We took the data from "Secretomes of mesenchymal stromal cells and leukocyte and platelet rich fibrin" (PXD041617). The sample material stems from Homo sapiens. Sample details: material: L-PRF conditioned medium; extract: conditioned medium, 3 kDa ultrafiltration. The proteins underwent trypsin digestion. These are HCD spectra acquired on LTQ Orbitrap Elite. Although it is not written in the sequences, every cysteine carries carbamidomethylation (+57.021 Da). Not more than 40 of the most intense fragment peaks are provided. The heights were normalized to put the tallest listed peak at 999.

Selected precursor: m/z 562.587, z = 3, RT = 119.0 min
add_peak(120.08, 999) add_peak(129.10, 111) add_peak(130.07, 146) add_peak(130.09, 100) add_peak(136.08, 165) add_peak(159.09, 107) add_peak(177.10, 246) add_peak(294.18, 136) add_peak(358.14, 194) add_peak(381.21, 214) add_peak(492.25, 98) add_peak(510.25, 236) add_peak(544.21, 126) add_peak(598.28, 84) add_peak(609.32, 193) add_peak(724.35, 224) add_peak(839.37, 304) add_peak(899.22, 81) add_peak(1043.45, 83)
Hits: {"DNQWVGFDDVESFK": "99%"}
Modifications: none
Calculated monoisotopic mass: 1684.7369 Da
Cleavages seen: 9 of 13
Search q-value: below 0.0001
From protein: Chitotriosidase-1 (CHIT1, Q13231)
Residues: 328-341
Species: Homo sapiens
Precursor neutral mass: 1684.739 Da
Matched peaks:
add_peak(120.08, 999) [F immonium] add_peak(129.10, 111) [y1-H2O] add_peak(130.07, 146) [unassigned] add_peak(130.09, 100) [y1-NH3] add_peak(136.08, 165) [unassigned] add_peak(159.09, 107) [W immonium] add_peak(177.10, 246) [unassigned] add_peak(294.18, 136) [y2] add_peak(358.14, 194) [b3] add_peak(381.21, 214) [y3] add_peak(492.25, 98) [y4-H2O] add_peak(510.25, 236) [y4] add_peak(544.21, 126) [b4] add_peak(598.28, 84) [unassigned] add_peak(609.32, 193) [y5] add_peak(724.35, 224) [y6] add_peak(839.37, 304) [y7] add_peak(899.22, 81) [unassigned] add_peak(1043.45, 83) [y9]